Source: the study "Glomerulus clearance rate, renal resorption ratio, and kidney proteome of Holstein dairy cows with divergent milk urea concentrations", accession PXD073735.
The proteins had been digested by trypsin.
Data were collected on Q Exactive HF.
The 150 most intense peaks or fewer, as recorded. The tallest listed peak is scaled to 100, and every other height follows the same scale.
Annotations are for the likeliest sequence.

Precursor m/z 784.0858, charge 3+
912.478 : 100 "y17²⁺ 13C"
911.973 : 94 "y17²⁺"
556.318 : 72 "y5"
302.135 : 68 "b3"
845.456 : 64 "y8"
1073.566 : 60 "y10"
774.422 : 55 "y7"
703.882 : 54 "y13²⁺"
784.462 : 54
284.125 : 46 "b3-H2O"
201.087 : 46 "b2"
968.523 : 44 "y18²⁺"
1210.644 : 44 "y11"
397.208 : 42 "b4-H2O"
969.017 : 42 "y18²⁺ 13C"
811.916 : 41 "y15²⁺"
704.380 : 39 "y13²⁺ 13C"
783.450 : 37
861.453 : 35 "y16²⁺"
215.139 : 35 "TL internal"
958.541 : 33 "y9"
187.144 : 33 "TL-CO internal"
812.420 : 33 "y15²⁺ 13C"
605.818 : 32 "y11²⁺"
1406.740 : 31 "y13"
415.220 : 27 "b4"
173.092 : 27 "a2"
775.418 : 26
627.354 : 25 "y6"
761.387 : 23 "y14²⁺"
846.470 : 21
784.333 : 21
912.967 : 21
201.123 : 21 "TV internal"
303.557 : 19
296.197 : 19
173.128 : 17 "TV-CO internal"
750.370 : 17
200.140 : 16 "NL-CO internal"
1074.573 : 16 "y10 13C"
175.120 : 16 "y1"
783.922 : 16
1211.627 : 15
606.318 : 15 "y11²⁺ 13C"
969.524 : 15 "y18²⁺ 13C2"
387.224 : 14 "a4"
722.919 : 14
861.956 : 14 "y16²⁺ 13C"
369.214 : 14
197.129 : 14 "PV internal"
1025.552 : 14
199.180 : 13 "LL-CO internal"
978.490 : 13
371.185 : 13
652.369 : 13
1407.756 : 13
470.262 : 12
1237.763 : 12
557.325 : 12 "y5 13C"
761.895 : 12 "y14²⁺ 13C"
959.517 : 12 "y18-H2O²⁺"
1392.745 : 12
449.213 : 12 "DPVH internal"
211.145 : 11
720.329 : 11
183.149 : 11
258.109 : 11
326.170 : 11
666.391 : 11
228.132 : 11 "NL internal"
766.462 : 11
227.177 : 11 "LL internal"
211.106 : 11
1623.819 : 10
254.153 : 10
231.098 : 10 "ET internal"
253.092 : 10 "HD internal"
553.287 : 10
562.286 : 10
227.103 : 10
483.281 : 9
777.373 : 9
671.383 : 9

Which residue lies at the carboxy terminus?
R, arginine.

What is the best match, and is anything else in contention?
AETLLTVTDPVHDIAFAPNLGR
Assignment confidence: high
Competing matches: none found

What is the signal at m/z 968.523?
The ion y18²⁺ accounts for m/z 968.523: the last 18 residues (LTVTDPVHDIAFAPNLGR), charge 2+.